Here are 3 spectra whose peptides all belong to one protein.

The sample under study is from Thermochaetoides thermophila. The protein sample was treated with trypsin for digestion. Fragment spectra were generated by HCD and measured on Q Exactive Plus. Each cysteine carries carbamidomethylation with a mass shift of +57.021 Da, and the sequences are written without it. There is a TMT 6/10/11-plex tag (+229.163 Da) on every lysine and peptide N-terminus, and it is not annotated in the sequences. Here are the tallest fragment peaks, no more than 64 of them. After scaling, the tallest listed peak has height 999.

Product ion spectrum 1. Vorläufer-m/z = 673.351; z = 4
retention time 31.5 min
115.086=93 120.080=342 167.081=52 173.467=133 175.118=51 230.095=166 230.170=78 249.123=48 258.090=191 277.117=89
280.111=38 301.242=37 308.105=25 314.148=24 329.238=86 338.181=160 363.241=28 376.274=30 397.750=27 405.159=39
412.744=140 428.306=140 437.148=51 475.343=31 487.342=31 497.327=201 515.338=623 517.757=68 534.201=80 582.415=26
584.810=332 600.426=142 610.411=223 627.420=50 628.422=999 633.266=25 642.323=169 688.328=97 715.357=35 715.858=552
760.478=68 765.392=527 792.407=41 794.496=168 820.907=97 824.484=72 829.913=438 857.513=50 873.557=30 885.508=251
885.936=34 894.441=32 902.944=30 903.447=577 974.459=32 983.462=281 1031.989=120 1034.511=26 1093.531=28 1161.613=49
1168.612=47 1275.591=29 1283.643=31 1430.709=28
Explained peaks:
175.118: y1 +R
338.181: y2 +Y
824.484: y4 +KE
412.744: y4++
1168.612: y7 +TQD
584.810: y7++
1283.643: y8 +D
642.323: y8++
1430.709: y9 +F
715.858: y9++
765.392: y10++ +V
829.913: y11++ +E
903.447: y12++ +F
983.462: y13++ +C
1031.989: y14++ +P
688.328: y14+++
329.238: b1 +V
428.306: b2 +V
515.338: b3 +S
628.422: b4 +L
885.508: b6 +PC
1161.613: b8 +FE
820.907: y11-H2O++
894.441: y12-H2O++
974.459: y13-H2O++
497.327: b3-H2O
610.411: b4-H2O
301.242: a1
487.342: a3
600.426: a4
857.513: a6
230.095: int PC-CO
249.123: int FE-CO
258.090: int PC
277.117: int FE
280.111: int CF-CO
308.105: int CF
405.159: int PCF
437.148: int CFE
534.201: int PCFE
633.266: int PCFEV
120.080: imm(F)
230.170: tag ion
Plausible peptides:
1. VVSLPCFEVFDTQDKEYR (very high)
Apparently also in the isolation window: AYEQANQLLGDIVK (3+), giving y1 376.274, y2 475.343, y5 760.478, b5 792.407, y6 873.557, b7 1034.511

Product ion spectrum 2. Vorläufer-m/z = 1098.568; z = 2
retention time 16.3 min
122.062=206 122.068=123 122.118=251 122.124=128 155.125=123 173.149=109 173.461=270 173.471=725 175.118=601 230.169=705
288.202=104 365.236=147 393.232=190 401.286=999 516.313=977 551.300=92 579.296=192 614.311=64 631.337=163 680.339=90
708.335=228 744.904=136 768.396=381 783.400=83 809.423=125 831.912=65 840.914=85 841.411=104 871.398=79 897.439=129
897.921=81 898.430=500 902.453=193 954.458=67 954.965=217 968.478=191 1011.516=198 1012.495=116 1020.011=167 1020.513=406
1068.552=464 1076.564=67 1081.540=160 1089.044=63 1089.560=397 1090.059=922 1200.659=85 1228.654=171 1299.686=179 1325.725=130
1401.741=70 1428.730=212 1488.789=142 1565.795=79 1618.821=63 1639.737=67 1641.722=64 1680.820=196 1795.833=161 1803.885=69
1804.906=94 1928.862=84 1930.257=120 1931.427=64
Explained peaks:
175.118: y1 +R
288.202: y2 +L
401.286: y3 +L
516.313: y4 +D
631.337: y5 +D
768.396: y6 +H
897.439: y7 +E
968.478: y8 +A
1325.725: y9 +K
1488.789: y10 +Y
744.904: y10++
809.423: y11++ +E
1803.885: y13 +GE
902.453: y13++
393.232: b1 +Y
579.296: b3 +GE
708.335: b4 +E
871.398: b5 +Y
1228.654: b6 +K
1299.686: b7 +A
1428.730: b8 +E
1565.795: b9 +H
783.400: b9++
1680.820: b10 +D
840.914: b10++
1795.833: b11 +D
898.430: b11++
954.965: b12++ +L
1011.516: b13++ +L
614.311: y5-NH3
831.912: b10-H2O++
365.236: a1
551.300: a3
680.339: a4
1200.659: a6
1089.560: precursor-H2O++
1090.059: precursor-NH3++
230.169: tag ion
841.411: b10++ isotope
Plausible peptides:
1. YGEEYKAEHDDLLR (very high)

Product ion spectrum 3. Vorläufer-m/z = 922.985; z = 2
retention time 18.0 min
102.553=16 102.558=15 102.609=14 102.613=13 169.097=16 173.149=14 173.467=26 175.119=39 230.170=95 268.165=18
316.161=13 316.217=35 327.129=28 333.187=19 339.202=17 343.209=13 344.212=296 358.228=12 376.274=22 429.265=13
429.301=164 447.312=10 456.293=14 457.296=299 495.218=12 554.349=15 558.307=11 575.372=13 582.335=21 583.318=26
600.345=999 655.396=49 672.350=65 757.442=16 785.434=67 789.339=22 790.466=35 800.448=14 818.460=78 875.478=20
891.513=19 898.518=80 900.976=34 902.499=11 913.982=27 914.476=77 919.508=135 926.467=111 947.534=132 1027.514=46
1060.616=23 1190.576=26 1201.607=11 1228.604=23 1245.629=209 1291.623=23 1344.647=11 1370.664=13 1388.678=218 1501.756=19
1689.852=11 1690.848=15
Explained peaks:
175.119: y1 +R
333.187: y3 +AS
600.345: y6 +PAV
926.467: y9 +PND
1027.514: y10 +T
1190.576: y11 +Y
1291.623: y12 +T
1388.678: y13 +P
1501.756: y14 +L
344.212: b1 +N
457.296: b2 +L
554.349: b3 +P
655.396: b4 +T
818.460: b5 +Y
919.508: b6 +T
1245.629: b9 +PND
316.161: y3-NH3
582.335: y6-H2O
583.318: y6-NH3
1370.664: y13-H2O
800.448: b5-H2O
1228.604: b9-NH3
316.217: a1
429.301: a2
790.466: a5
891.513: a6
913.982: precursor-H2O++
914.476: precursor-NH3++
169.097: int PA
268.165: int PAV
327.129: int PND
339.202: int PAVA
495.218: int PNDPA
230.170: tag ion
Plausible peptides:
1. NLPTYTPNDPAVASR (very high)

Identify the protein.
Transketolase (CTHT_0066780, G0SGL7, Chaetomium thermophilum).

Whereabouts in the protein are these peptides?
YGEEYKAEHDDLLR (319-332), NLPTYTPNDPAVASR (345-359), VVSLPCFEVFDTQDKEYR (585-602).

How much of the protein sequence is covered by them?
Coverage by residue: 47 of 686 (7%).